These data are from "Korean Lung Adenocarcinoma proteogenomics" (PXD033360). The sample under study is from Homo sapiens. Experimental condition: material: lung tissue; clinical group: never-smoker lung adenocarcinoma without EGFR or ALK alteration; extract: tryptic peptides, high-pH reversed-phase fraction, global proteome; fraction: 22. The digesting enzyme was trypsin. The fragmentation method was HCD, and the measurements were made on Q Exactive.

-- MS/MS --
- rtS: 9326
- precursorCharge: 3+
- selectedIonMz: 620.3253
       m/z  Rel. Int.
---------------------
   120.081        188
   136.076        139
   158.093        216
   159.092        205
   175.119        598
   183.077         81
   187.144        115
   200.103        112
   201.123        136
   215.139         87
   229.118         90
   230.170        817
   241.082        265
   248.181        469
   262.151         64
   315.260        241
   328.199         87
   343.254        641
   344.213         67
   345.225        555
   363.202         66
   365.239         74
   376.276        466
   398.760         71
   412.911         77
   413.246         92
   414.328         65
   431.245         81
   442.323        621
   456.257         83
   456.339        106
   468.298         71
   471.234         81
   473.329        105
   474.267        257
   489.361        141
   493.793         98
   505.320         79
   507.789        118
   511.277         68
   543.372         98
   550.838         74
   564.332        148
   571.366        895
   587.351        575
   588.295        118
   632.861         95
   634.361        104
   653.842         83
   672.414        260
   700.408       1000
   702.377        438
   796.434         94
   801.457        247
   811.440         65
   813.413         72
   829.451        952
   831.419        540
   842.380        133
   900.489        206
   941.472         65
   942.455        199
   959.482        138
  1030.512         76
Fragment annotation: 175.119 (y1 +R); 345.225 (y3 +GL); 474.267 (y4 +E); 587.351 (y5 +L); 702.377 (y6 +D); 831.419 (y7 +E); 959.482 (y8 +Q); 1030.512 (y9 +A); 343.254 (b1 +[TMT6plex]-I); 442.323 (b2 +V); 571.366 (b3 +E); 700.408 (b4 +E); 829.451 (b5 +E); 900.489 (b6 +A); 158.093 (y1-17); 328.199 (y3-17); 456.257 (y4-18); 813.413 (y7-18); 941.472 (y8-18); 942.455 (y8-17); 471.234 (y8-18(2+)); 811.440 (b5-18); 315.260 (a1); 414.328 (a2); 543.372 (a3); 672.414 (a4); 801.457 (a5); 200.103 (internal AQ); 201.123 (internal VE-28); 229.118 (internal VE); 230.170 (cleaved tag)
Sequence: [TMT6plex]-IVEEEAQEDLEGLR
Posterior probability: 0.99
PTMs: a TMT 6/10/11-plex tag on the N-terminus; Formula: C76[13C]4H132N19[15N]O30; Calculated monoisotopic mass: 1857.9523 Da; Precursor error: +1.0 ppm; Explained intensity: 71%; Bond coverage: 12 of 13; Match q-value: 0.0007; From protein: Apolipoprotein B receptor (APOBR, Q0VD83); Location: 58-71; Species: Homo sapiens